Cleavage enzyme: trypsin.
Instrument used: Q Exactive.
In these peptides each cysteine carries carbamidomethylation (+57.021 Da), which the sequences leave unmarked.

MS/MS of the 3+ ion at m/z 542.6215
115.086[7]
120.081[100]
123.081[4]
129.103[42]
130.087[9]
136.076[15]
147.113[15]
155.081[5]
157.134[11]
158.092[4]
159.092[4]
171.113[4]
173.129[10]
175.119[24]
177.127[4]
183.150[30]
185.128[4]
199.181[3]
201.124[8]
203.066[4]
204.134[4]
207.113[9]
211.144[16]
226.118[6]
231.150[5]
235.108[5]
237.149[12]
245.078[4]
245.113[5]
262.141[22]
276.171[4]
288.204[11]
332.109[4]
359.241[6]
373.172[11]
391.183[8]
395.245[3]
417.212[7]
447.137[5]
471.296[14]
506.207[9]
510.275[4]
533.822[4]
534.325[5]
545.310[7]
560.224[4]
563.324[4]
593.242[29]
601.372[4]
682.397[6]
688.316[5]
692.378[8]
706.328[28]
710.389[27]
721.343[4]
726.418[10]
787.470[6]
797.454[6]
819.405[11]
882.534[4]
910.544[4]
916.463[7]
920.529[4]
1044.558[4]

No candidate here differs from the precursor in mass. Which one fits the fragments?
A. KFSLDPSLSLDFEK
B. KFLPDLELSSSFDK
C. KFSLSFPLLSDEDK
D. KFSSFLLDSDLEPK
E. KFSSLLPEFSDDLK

Option C, KFSLSFPLLSDEDK.

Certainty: secure, 99%
Fragment annotation: 120.081 (immonium F) | 129.103 (y1-H2O+) | 183.150 (int. PL-CO) | 593.242 (y5+) | 706.328 (y6+) | 710.389 (b6+) | 262.141 (y2+) | 211.144 (int. PL) | 147.113 (y1+) | 471.296 (int. FPLL) | 819.405 (y7+) | 373.172 (y3-H2O+) | 173.129 (int. SL-CO) | 207.113 (int. FS-CO) | 130.087 (y1-NH3+) | 506.207 (y4+) | 391.183 (y3+) | 201.124 (int. SL) | 692.378 (b6-H2O+) | 545.310 (b5-H2O+) | 916.463 (y8+) | 682.397 (a6+) | 688.316 (y6-H2O+) | 447.137 (int. SDED) | 235.108 (int. FS) | 245.113 (y2-NH3+) | 245.078 (int. DE) | 920.529 (b8+) | 332.109 (int. SDE) | 203.066 (int. SD) | 563.324 (b5+) | 276.171 (b2+)